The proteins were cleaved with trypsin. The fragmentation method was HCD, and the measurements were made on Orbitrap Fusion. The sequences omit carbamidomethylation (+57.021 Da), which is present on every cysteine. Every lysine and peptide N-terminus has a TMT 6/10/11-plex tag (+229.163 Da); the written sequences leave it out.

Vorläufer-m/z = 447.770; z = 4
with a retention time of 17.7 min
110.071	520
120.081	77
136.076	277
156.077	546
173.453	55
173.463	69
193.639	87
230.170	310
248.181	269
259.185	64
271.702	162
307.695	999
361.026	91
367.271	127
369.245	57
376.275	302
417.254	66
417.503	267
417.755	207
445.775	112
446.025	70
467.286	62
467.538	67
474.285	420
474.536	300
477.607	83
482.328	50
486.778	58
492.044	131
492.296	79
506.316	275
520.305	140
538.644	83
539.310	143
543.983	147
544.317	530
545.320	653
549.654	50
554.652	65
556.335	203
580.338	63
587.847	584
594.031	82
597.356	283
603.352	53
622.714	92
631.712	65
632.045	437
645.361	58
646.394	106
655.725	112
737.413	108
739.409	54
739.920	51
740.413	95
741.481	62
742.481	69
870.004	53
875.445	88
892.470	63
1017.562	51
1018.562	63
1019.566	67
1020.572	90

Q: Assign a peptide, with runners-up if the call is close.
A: RLDYDYKK (prob. 0.99)

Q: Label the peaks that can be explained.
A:
y1: 376.275
y2(2+): 367.271
y4(2+): 506.316
y5(2+): 587.847
y6(2+): 645.361
b1(2+): 193.639
b3(2+): 307.695
b5: 892.470
b2-NH3: 482.328
b3-NH3: 597.356
b5-NH3: 875.445
imm Y: 136.076
cleaved tag: 230.170

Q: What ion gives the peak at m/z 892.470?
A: Assignment for m/z 892.470: b5, i.e. the first 5 residues (RLDYD), charge 1+.

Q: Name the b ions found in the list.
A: b1, b3 and b5.